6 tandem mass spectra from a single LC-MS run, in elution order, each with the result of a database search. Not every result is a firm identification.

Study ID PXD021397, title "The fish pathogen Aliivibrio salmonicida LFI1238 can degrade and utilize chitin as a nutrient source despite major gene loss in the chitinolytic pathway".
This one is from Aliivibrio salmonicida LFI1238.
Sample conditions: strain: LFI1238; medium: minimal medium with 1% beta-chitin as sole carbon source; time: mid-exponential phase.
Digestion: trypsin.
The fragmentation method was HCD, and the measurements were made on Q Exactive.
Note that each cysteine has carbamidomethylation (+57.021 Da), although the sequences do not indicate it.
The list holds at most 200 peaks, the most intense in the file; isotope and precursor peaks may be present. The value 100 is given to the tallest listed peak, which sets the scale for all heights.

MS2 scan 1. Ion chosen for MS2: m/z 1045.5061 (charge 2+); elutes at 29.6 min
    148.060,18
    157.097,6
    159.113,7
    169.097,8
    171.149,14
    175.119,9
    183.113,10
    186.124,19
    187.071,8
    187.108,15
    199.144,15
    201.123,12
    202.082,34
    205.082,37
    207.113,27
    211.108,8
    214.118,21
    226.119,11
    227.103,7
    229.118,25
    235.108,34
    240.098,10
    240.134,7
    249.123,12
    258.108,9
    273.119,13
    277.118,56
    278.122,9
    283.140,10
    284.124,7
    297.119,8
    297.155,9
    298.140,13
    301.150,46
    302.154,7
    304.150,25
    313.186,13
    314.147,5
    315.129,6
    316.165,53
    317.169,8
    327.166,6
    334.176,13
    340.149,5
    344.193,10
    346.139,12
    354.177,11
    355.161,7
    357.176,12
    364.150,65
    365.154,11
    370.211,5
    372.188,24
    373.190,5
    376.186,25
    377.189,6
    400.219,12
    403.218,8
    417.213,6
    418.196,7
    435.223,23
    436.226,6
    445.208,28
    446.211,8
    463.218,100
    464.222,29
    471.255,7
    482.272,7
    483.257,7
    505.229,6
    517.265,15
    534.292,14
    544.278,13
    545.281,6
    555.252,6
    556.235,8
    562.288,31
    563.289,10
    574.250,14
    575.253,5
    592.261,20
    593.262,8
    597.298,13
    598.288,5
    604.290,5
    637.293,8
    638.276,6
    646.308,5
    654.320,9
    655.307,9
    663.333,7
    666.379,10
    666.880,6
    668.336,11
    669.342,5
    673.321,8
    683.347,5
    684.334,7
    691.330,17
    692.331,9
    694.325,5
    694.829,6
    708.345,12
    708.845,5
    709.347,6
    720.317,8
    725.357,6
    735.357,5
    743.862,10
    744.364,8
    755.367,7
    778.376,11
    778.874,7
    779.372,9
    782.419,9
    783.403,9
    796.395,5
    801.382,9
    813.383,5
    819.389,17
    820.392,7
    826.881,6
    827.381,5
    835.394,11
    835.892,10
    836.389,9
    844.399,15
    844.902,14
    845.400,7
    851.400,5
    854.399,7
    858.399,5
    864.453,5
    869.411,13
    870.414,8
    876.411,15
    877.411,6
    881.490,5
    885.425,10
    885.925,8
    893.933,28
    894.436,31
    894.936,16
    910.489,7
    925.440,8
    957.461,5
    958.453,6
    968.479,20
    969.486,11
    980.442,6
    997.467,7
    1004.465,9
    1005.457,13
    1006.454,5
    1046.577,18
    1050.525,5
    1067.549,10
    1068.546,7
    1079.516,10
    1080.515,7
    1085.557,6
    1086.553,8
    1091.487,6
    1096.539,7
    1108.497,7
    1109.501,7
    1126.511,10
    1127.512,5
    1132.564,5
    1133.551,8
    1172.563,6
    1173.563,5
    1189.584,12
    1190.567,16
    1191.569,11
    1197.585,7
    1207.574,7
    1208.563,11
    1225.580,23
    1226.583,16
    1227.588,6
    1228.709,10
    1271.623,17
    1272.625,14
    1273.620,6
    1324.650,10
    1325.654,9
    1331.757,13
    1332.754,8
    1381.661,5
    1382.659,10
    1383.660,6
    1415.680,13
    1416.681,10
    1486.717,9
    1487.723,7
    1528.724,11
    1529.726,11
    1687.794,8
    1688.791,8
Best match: VSFEVEQGQ(deam)KGPQASNVVGE
Estimated probability: 50%
Other possibilities: VSFEVEQGQKGPQ(deam)ASNVVGE, probability 45%
Localization is not certain.
Taxon: Aliivibrio salmonicida
Measured neutral mass: 2088.998 Da
Fragment matches, taking the likeliest candidate: 148.060 = y1; 159.113 = a2; 169.097 = b2-H2O; 187.071 = y2-H2O; 187.108 = b2; 205.082 = y2; 273.119 = internal ASN; 283.140 = internal GPQ; 297.119 = internal EQG-H2O; 297.155 = internal PQA; 301.150 = internal SNV; 302.154 = internal SNV 13C; 304.150 = y3; 313.186 = internal NVV; 315.129 = internal EQG; 316.165 = b3-H2O; 317.169 = b3-H2O 13C; 334.176 = b3; 346.139 = internal SFE-H2O; 354.177 = internal GPQA; 357.176 = internal VEQ; 364.150 = internal SFE; 365.154 = internal SFE 13C; 370.211 = internal NVVG; 372.188 = internal GQ(deam)KG; 373.190 = internal GQ(deam)KG 13C; 376.186 = internal FEV; 377.189 = internal FEV 13C; 400.219 = internal SNVV; 403.218 = y4; 435.223 = a4; 436.226 = a4 13C; 445.208 = b4-H2O; 446.211 = b4-H2O 13C; 463.218 = b4; 464.222 = b4 13C; 505.229 = internal FEVE; 517.265 = y5; 534.292 = a5; 544.278 = b5-H2O; 545.281 = b5-H2O 13C; 562.288 = b5; 563.289 = b5 13C; 597.298 = internal PQASNV; 604.290 = y6; 663.333 = a6; 673.321 = b6-H2O; 691.330 = b6; 692.331 = b6 13C; 708.345 = b13(2+); 708.845 = b13(2+) 13C; 709.347 = b13(2+) 13C2; 743.862 = b14(2+); 744.364 = b14(2+) 13C; 778.376 = b15-H2O(2+); 778.874 = b15-H2O(2+) 13C; 779.372 = b15-H2O(2+) 13C2; 801.382 = b7-H2O; 819.389 = b7; 820.392 = b7 13C; 835.394 = b16-H2O(2+); 835.892 = b16-H2O(2+) 13C; 836.389 = b16-H2O(2+) 13C2; 844.399 = b16(2+); 844.902 = b16(2+) 13C; 845.400 = b16(2+) 13C2; 858.399 = b8-H2O; 876.411 = b8; 877.411 = b8 13C; 885.425 = b17-NH3(2+); 885.925 = b17-NH3(2+) 13C; 893.933 = b17(2+); 894.436 = b17(2+) 13C; 894.936 = b17(2+) 13C2; 957.461 = y10; 1005.457 = b9; 1006.454 = b9 13C; 1067.549 = y11-H2O; 1068.546 = y11-H2O 13C; 1085.557 = y11; 1086.553 = y11 13C; 1133.551 = b10; 1172.563 = b11-H2O; 1173.563 = b11-H2O 13C; 1190.567 = b11; 1191.569 = b11 13C; 1197.585 = y12-NH3; 1271.623 = y13; 1272.625 = y13 13C; 1273.620 = y13 13C2; 1381.661 = y14-H2O; 1382.659 = y14-NH3; 1383.660 = y14-NH3 13C; 1415.680 = b13; 1416.681 = b13 13C; 1486.717 = b14; 1487.723 = b14 13C; 1528.724 = y15; 1529.726 = y15 13C; 1687.794 = b16; 1688.791 = b16 13C

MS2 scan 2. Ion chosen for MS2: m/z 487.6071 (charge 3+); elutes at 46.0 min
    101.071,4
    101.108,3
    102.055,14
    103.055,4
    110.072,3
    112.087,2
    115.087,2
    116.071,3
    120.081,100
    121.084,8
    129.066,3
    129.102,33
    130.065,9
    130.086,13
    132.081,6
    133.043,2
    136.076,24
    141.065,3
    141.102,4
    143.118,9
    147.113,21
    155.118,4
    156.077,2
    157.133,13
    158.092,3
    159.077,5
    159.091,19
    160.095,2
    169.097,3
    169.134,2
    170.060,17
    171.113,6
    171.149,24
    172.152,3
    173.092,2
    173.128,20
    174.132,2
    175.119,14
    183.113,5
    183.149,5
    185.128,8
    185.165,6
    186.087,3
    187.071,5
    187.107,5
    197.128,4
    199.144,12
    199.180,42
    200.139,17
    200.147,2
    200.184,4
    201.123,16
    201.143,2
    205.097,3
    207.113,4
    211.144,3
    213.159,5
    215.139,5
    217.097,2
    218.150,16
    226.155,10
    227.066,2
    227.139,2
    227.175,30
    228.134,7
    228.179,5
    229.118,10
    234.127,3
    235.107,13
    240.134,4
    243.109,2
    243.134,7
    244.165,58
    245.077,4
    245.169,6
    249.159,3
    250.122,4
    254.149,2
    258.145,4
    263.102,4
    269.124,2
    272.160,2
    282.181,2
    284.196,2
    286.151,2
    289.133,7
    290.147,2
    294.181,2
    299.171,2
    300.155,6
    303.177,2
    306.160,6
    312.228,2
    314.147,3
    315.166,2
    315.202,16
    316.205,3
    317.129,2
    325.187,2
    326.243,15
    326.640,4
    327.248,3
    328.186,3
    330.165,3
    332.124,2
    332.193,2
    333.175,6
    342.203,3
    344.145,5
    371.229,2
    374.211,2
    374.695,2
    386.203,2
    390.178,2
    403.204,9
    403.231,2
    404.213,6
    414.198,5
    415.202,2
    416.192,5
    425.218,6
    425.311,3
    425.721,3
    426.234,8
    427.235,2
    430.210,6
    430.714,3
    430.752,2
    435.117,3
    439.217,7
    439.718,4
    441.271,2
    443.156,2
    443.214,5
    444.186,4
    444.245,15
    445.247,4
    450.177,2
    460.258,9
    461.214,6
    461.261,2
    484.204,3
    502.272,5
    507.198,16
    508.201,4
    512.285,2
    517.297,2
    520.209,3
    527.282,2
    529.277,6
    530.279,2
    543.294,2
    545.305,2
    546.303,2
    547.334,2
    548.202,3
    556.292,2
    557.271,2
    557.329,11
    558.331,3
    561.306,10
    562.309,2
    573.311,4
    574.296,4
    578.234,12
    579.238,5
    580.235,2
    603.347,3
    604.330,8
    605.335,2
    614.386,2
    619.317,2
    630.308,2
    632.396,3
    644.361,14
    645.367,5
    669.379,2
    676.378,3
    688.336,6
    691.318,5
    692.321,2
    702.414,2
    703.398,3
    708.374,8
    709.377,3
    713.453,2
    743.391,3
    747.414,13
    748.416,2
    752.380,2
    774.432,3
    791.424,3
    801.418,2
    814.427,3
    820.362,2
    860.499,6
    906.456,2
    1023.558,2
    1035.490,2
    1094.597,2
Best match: LIVVEDFSIEAPK selected as M+1
Estimated probability: 99%
Modified residues: none
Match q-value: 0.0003
Taxon: Aliivibrio salmonicida
Measured neutral mass: 1459.799 Da (M+1 peak)
Fragment matches: 101.108 = imm(K); 102.055 = imm(E); 120.081 = imm(F); 121.084 = imm(F) 13C; 129.102 = y1-H2O; 130.086 = y1-NH3; 147.113 = y1; 199.180 = a2; 200.184 = a2 13C; 226.155 = y2-H2O; 227.139 = y2-NH3; 227.175 = b2; 228.179 = b2 13C; 244.165 = y2; 245.169 = y2 13C; 312.228 = internal IVV; 315.202 = y3; 316.205 = y3 13C; 326.243 = b3; 327.248 = b3 13C; 328.186 = internal VVE; 330.165 = internal SIE; 344.145 = internal VED; 425.311 = b4; 426.234 = y4-H2O; 427.235 = y4-H2O 13C; 441.271 = internal IVVE; 443.214 = internal VVED; 444.245 = y4; 445.247 = y4 13C; 557.329 = y5; 558.331 = y5 13C; 644.361 = y6; 645.367 = y6 13C; 669.379 = b6; 791.424 = y7; 906.456 = y8; 1035.490 = y9

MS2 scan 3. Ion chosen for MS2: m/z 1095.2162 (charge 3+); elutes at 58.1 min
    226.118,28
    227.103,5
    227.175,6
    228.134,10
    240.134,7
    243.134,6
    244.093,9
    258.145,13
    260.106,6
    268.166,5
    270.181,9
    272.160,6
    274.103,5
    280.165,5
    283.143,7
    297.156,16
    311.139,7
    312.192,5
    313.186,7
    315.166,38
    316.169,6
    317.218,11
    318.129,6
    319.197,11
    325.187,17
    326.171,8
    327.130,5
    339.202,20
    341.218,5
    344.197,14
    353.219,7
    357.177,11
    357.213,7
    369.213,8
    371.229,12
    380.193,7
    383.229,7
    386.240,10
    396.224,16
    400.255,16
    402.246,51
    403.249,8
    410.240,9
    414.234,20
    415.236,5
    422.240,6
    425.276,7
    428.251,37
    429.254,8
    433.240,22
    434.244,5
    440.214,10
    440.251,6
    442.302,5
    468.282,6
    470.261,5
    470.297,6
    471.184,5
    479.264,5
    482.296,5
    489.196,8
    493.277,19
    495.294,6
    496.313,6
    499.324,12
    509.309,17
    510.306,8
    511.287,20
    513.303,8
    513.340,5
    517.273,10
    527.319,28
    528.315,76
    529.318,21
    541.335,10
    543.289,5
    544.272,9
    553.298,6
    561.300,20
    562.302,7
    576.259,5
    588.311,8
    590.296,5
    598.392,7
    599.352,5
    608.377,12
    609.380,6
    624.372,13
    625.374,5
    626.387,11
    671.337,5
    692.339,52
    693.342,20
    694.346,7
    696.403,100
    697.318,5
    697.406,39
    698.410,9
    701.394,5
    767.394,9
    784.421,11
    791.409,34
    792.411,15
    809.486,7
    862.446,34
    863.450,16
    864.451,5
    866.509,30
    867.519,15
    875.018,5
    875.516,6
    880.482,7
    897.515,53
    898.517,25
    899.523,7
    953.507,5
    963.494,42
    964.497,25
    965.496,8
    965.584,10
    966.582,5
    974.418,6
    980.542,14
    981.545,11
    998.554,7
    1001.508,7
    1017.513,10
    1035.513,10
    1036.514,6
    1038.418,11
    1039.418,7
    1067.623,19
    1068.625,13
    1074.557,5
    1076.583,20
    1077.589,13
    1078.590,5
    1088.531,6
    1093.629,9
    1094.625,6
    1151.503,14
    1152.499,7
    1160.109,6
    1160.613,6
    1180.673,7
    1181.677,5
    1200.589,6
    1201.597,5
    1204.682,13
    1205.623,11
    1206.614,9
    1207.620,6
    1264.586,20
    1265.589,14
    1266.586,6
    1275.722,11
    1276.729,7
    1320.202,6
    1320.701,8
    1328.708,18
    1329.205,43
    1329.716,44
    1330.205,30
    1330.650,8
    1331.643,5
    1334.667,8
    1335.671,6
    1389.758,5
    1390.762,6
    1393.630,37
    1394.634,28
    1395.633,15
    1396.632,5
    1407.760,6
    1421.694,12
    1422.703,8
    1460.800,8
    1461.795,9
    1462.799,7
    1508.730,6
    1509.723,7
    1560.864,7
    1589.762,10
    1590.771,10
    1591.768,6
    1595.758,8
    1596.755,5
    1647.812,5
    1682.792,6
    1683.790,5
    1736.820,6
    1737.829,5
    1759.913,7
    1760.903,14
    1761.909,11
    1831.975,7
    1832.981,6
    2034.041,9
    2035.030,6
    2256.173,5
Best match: LSNLINELTISADNTSSSSEELTAVMQNTAK selected as M+2
Estimated probability: 85%
Modified residues: none
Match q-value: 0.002
Taxon: Aliivibrio salmonicida
Measured neutral mass: 3282.627 Da (M+2 peak)
Fragment matches: 272.160 = internal ISA; 274.103 = internal SAD; 297.156 = b3-H2O; 315.166 = b3; 316.169 = b3 13C; 319.197 = y3; 341.218 = internal NLI; 357.177 = internal INE; 400.255 = a4; 410.240 = b4-H2O; 428.251 = b4; 429.254 = b4 13C; 433.240 = y4; 434.244 = y4 13C; 470.261 = internal LINE; 513.340 = a5; 541.335 = b5; 543.289 = y5-H2O; 544.272 = y5-NH3; 561.300 = y5; 562.302 = y5 13C; 692.339 = y6; 693.342 = y6 13C; 694.346 = y6 13C2; 767.394 = b7-NH3; 784.421 = b7; 791.409 = y7; 792.411 = y7 13C; 862.446 = y8; 863.450 = y8 13C; 864.451 = y8 13C2; 880.482 = b8-NH3; 963.494 = y9; 964.497 = y9 13C; 965.496 = y9 13C2; 980.542 = b9-H2O; 981.545 = b9-H2O 13C; 998.554 = b9; 1076.583 = y10; 1077.589 = y10 13C; 1078.590 = y10 13C2; 1088.531 = p-H2O(3+); 1205.623 = y11; 1334.667 = y12; 1335.671 = y12 13C; 1421.694 = y13; 1422.703 = y13 13C; 1508.730 = y14; 1509.723 = y14 13C; 1595.758 = y15; 1596.755 = y15 13C; 1682.792 = y16; 1683.790 = y16 13C

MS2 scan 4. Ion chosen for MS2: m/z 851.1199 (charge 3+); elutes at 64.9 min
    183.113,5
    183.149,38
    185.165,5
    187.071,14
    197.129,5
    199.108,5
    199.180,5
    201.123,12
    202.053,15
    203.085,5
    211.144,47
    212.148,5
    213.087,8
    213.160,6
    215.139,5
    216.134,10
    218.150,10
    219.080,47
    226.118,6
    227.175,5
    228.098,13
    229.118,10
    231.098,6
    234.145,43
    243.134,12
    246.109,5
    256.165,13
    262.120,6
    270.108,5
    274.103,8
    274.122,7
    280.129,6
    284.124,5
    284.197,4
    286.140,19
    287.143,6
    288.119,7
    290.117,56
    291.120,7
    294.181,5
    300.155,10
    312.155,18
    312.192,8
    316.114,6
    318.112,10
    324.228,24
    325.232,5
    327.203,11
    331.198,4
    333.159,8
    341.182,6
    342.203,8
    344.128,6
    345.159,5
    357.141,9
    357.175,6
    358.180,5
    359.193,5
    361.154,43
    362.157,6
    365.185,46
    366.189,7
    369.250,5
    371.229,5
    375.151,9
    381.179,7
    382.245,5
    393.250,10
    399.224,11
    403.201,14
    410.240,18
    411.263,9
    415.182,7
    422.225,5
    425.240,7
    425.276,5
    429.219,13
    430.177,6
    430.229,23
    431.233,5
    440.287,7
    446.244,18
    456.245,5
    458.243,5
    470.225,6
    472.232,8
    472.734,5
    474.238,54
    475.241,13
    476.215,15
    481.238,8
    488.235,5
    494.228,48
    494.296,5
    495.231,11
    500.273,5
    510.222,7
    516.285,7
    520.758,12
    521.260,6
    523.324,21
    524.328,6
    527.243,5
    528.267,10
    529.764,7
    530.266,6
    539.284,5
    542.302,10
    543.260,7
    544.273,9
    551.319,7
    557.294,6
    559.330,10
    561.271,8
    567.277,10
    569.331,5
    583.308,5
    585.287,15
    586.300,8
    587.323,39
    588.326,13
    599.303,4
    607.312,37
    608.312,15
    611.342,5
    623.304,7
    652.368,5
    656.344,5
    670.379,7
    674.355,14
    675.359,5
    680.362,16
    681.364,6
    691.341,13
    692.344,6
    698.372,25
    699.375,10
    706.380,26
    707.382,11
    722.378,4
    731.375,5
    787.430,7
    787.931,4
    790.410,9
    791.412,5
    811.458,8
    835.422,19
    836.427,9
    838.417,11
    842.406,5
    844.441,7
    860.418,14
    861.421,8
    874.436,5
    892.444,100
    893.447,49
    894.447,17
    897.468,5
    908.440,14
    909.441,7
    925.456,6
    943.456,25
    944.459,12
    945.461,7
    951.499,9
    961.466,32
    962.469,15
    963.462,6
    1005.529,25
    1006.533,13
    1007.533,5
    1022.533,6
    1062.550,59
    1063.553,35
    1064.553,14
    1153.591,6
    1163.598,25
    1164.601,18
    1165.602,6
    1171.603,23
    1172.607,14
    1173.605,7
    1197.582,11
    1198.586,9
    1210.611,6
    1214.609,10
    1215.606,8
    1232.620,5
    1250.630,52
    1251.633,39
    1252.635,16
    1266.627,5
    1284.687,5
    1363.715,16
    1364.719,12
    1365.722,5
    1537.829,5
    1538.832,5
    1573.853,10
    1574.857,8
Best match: ILVVCGNGLGTSLMMEMAVKEVAK selected as M+1
Estimated probability: 45%
Measured neutral mass: 2550.338 Da (M+1 peak)
Fragment matches: 199.180 = a2; 201.123 = y2-NH3; 218.150 = y2; 227.175 = b2; 1153.591 = b12-H2O; 1171.603 = b12; 1172.607 = b12 13C; 1173.605 = b12 13C2; 1210.611 = y23-NH3(2+); 1266.627 = y11; 1284.687 = b13

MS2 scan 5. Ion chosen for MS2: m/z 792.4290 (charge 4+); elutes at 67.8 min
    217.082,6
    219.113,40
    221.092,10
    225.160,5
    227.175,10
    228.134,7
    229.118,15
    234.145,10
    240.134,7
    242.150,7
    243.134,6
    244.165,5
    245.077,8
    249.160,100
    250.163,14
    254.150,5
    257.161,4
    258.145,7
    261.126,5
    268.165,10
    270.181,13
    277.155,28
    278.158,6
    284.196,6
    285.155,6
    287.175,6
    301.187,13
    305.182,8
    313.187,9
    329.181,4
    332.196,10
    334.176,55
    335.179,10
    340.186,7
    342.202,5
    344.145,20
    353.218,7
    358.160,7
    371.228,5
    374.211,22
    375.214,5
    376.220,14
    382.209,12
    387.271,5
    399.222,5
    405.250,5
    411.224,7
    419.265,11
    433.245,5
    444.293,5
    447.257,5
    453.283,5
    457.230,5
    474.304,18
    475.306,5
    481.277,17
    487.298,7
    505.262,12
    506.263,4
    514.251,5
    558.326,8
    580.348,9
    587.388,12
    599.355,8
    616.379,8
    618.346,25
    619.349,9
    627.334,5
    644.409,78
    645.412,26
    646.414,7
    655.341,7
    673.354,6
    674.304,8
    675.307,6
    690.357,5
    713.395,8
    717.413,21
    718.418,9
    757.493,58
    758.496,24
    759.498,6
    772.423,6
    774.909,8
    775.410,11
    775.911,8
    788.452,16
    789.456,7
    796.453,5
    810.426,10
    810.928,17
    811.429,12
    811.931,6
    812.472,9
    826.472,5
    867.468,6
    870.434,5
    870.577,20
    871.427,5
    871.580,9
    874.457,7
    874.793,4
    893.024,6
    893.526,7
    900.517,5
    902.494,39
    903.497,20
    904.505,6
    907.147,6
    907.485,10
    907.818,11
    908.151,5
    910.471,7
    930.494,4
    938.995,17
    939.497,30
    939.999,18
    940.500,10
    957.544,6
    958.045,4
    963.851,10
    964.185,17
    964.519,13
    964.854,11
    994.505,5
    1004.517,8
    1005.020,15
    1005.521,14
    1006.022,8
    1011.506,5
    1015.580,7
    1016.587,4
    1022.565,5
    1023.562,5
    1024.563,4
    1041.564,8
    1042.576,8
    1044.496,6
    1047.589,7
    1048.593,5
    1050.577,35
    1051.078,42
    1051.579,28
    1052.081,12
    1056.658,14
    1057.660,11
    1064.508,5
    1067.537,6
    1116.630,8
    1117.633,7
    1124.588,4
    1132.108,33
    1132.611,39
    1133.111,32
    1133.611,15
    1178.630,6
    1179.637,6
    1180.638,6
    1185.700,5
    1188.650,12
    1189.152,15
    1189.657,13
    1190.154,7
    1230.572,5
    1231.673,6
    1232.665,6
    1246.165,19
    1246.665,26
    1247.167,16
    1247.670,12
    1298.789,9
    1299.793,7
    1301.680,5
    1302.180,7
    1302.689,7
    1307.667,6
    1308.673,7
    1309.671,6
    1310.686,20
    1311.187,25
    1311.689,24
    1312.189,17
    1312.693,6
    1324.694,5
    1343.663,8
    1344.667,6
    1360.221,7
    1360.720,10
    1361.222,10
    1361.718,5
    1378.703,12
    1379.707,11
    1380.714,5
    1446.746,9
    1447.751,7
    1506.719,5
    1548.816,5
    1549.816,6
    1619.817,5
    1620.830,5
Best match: LYGLVEDLYGEESRKDLEWLIGLSLVR selected as M+1
Estimated probability: 99%
Modified residues: none
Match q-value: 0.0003
Taxon: Aliivibrio salmonicida
Measured neutral mass: 3165.687 Da (M+1 peak)
Fragment matches: 217.082 = internal ES; 221.092 = internal YG; 227.175 = internal LI; 229.118 = internal VE; 240.134 = internal GLS-H2O; 243.134 = internal LE; 245.077 = internal ED; 249.160 = a2; 250.163 = a2 13C; 257.161 = y2-NH3; 258.145 = internal GLS; 270.181 = internal GLV; 277.155 = b2; 278.158 = b2 13C; 284.196 = internal LIG; 334.176 = b3; 335.179 = b3 13C; 342.202 = internal LVE; 344.145 = internal VED; 358.160 = internal EDL; 371.228 = internal IGLS; 387.271 = y3; 399.222 = internal GLVE; 419.265 = a4; 433.245 = internal YGLV; 447.257 = b4; 457.230 = internal LVED; 474.304 = y4; 475.306 = y4 13C; 587.388 = y5; 644.409 = y6; 645.412 = y6 13C; 646.414 = y6 13C2; 757.493 = y7; 758.496 = y7 13C; 759.498 = y7 13C2; 870.577 = y8; 871.580 = y8 13C; 893.024 = y15(2+); 893.526 = y15(2+) 13C; 907.147 = y23(3+); 907.485 = y23(3+) 13C; 907.818 = y23(3+) 13C2; 908.151 = y23(3+) 13C3; 957.544 = y16(2+); 958.045 = y16(2+) 13C; 963.851 = y25(3+); 964.185 = y25(3+) 13C; 964.519 = y25(3+) 13C2; 964.854 = y25(3+) 13C3; 1041.564 = y18-H2O(2+); 1050.577 = y18(2+); 1051.078 = y18(2+) 13C; 1051.579 = y18(2+) 13C2; 1052.081 = y18(2+) 13C3; 1056.658 = y9; 1057.660 = y9 13C; 1132.108 = y19(2+); 1132.611 = y19(2+) 13C; 1133.111 = y19(2+) 13C2; 1133.611 = y19(2+) 13C3; 1179.637 = y20-H2O(2+); 1185.700 = y10; 1188.650 = y20(2+); 1189.152 = y20(2+) 13C; 1189.657 = y20(2+) 13C2; 1190.154 = y20(2+) 13C3; 1246.165 = y21(2+); 1246.665 = y21(2+) 13C; 1247.167 = y21(2+) 13C2; 1247.670 = y21(2+) 13C3; 1298.789 = y11; 1299.793 = y11 13C; 1301.680 = y22-H2O(2+); 1302.180 = y22-H2O(2+) 13C; 1302.689 = y22-H2O(2+) 13C2; 1310.686 = y22(2+); 1311.187 = y22(2+) 13C; 1311.689 = y22(2+) 13C2; 1312.189 = y22(2+) 13C3; 1360.221 = y23(2+); 1360.720 = y23(2+) 13C; 1361.222 = y23(2+) 13C2; 1361.718 = y23(2+) 13C3; 1446.746 = b25(2+)

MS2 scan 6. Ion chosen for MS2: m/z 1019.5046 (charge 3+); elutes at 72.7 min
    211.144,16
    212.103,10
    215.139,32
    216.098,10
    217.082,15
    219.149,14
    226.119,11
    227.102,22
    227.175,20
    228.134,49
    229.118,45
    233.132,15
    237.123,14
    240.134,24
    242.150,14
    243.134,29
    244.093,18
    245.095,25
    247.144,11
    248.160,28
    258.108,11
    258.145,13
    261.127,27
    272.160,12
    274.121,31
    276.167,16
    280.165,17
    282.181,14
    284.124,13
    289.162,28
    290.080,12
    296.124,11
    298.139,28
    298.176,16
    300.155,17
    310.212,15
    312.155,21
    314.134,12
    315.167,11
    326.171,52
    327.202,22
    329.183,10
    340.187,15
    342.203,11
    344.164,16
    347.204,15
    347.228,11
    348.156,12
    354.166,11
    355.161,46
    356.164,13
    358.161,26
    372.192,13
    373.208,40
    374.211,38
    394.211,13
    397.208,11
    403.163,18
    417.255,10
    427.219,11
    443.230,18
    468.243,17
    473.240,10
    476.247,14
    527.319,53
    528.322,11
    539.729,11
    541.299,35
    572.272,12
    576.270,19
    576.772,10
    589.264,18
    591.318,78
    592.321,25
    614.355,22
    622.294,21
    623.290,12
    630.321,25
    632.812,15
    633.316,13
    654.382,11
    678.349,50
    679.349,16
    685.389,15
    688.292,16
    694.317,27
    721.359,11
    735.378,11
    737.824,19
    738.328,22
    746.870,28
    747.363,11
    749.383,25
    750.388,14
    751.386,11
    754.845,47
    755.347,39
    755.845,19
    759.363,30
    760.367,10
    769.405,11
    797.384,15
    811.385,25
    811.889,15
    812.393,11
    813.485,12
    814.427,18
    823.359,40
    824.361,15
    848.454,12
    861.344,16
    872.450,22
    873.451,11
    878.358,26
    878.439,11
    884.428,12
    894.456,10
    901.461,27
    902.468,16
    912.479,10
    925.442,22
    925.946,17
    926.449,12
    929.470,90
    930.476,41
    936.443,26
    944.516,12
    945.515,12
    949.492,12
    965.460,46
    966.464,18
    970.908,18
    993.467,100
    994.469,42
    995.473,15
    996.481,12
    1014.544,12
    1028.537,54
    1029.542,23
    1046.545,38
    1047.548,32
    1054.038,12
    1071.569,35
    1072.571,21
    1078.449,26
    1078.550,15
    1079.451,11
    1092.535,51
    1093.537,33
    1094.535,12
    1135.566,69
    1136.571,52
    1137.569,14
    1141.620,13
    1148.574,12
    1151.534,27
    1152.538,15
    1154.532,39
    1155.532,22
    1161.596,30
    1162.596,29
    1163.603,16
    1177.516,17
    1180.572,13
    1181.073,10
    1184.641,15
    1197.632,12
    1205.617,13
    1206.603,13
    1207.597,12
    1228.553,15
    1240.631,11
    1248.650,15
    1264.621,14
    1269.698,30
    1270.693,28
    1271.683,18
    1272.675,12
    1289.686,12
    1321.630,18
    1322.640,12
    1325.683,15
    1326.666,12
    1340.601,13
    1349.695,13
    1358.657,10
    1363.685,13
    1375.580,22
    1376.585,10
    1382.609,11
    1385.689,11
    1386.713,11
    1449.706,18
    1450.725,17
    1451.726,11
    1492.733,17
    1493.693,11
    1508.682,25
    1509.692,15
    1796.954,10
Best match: IDLPAADPDRVAEEIEDIVGIEAM(ox)EATR selected as M+2
Estimated probability: 90%
Modified residues: oxidation on M24
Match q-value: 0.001
Taxon: Aliivibrio salmonicida
Measured neutral mass: 3055.492 Da (M+2 peak)
Fragment matches: 229.118 = b2; 276.167 = y2; 342.203 = b3; 347.204 = y3; 476.247 = y4; 623.290 = y5; 630.321 = y6-CH4SO; 678.349 = b7-H2O; 679.349 = b7-H2O 13C; 694.317 = y6; 746.870 = b14(2+); 759.363 = y7-CH4SO; 760.367 = y7-CH4SO 13C; 823.359 = y7; 824.361 = y7 13C; 872.450 = y8-CH4SO; 873.451 = y8-CH4SO 13C; 925.442 = b17(2+); 925.946 = b17(2+) 13C; 926.449 = b17(2+) 13C2; 929.470 = y9-CH4SO; 930.476 = y9-CH4SO 13C; 936.443 = y8; 993.467 = y9; 994.469 = y9 13C; 995.473 = y9 13C2; 996.481 = y9 13C3; 1028.537 = y10-CH4SO; 1029.542 = y10-CH4SO 13C; 1092.535 = y10; 1093.537 = y10 13C; 1094.535 = y10 13C2; 1141.620 = y11-CH4SO; 1205.617 = y11; 1363.685 = b13; 1385.689 = y13-CH4SO; 1449.706 = y13; 1492.733 = b14
Apparently also in the isolation window: LCEFDNVAEVESVLTTLGLSEASPM(ox)VTK (3+, m/z 1019.17): 248.160 = y2; 274.121 = b2; 347.228 = y3; 403.163 = b3; 591.318 = y5; 749.383 = y7; 965.460 = y9; 1078.449 = b9; 1078.550 = y10; 1135.566 = y11; 1177.516 = b10; 1248.650 = y12; 1349.695 = y13